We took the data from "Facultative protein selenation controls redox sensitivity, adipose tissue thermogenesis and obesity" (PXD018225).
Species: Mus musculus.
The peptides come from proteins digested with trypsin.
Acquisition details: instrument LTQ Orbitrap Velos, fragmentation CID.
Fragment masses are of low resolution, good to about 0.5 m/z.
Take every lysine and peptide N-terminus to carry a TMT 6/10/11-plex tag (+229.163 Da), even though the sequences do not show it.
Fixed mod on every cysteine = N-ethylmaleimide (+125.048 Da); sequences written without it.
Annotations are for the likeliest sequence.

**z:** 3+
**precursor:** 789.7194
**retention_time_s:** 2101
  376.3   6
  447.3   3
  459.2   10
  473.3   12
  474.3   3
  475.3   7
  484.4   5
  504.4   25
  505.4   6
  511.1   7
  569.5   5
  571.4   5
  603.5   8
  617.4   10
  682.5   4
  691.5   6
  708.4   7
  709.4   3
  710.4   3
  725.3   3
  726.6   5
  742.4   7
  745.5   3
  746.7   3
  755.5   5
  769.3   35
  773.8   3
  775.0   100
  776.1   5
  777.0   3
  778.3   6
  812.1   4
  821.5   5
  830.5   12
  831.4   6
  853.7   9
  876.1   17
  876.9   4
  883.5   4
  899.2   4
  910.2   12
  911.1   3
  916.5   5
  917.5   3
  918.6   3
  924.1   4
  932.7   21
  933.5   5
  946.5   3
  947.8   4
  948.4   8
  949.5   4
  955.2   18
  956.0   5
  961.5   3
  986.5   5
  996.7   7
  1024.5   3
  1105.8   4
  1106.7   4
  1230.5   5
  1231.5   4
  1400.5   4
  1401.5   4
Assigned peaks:
y1: 376.3
y2: 473.3
y4: 830.5
y6: 1024.5
y9 2+: 691.5
y14 2+: 955.2
b2: 459.2
b7: 986.5
b9: 1230.5
b11: 1400.5
b12 2+: 769.3
b13 2+: 883.5
y2 13C: 474.3
y4 13C: 831.4
b9 13C: 1231.5
b11 13C: 1401.5
Candidate: NN(+0.98)GQNLDEDLGHCEPK, 85%; N(+0.98)NGQNLDEDLGHCEPK, 10%
Positional isomers that this scan does not fully resolve.
Modified residues: deamidation on N2
Chemical formula: C93[13C]8H157N25[15N]2O36S
Precursor error: +6.3 ppm
Intensity explained: 26%
Backbone bonds with an ion: 9 of 15
From protein: GrpE protein homolog 1, mitochondrial (Grpel1, Q99LP6)
Protein positions: 35-50
Organism: Mus musculus